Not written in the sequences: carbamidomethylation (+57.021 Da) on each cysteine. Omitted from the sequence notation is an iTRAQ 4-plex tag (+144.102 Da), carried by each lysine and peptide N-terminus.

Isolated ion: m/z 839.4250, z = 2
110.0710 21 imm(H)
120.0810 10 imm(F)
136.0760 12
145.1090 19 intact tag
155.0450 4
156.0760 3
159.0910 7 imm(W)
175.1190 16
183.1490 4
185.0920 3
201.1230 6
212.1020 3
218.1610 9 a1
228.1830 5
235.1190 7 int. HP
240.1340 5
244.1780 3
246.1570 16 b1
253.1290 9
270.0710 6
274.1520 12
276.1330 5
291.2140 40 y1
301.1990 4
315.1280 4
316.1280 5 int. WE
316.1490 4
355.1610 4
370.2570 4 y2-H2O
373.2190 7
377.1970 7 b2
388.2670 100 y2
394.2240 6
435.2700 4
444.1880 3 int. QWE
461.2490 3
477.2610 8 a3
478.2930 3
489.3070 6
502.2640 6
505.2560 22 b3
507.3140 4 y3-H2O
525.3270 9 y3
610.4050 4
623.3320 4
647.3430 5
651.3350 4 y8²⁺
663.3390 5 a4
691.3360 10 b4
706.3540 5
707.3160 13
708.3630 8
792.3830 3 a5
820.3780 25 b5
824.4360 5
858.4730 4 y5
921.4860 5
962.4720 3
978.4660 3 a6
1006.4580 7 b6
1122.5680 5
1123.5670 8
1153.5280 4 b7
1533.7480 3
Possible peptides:
* TMQWEWFHPK | 99%
Modifications: only the fixed ones | Theoretical neutral mass: 1676.8377 Da | Precursor mass error: -1.3 ppm | Bonds covered: 9 of 9 | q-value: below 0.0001 | From protein: Radial spoke head protein 6 homolog A (Rsph6a, Q8CDR2) | Location: 239-248 | Taxon: Mus musculus

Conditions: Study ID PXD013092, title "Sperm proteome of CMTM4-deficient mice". Taxonomy: Mus musculus. Sample details: material: sperm; itraq mix: Cmtm4 knockout and wild type. The peptides come from proteins digested with trypsin. Mass spectrometer used: Q Exactive.